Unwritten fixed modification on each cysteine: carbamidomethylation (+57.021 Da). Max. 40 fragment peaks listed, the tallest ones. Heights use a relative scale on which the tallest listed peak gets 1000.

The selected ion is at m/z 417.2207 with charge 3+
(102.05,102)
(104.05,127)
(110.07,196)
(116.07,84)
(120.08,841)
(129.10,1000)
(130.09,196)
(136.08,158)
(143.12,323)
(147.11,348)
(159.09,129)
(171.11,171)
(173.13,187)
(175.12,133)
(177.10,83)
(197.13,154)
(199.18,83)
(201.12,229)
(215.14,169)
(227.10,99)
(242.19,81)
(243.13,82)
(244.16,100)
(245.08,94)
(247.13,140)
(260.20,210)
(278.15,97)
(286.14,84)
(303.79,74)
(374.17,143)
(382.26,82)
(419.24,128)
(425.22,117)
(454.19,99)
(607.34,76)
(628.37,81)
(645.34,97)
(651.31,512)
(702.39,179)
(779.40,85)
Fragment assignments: [(129.10, "y1-H2O"), (120.08, "immonium F"), (651.31, "y5"), (147.11, "y1"), (130.09, "y1-NH3"), (215.14, "a2"), (374.17, "int PEF"), (104.05, "immonium M"), (425.22, "y3"), (102.05, "immonium E"), (278.15, "y2"), (779.40, "y6"), (243.13, "b2")]
Leading candidate: IEDLKPEFMK, probability 0.99
PTMs: none
Matched intensity: 52%
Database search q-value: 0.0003
Protein match: Actin cytoskeleton-regulatory complex protein SLA1-like (LOC116307696, A0A6P8J7T8)
Peptide ends: one end was not made by the enzyme
Residues whose order the peaks leave open: I1-E2, D3-L4, P6-E7

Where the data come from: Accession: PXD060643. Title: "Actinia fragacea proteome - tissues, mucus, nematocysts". The sample analysed here came from Actinia fragacea. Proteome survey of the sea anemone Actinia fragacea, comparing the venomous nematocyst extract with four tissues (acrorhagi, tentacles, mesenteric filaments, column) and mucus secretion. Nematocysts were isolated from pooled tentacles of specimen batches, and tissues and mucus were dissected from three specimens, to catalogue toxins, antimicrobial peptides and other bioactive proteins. Sample conditions: extract: SDT buffer protein extract, trypsin digest. Proteolysis was carried out with trypsin. Setup: Q Exactive HF, HCD.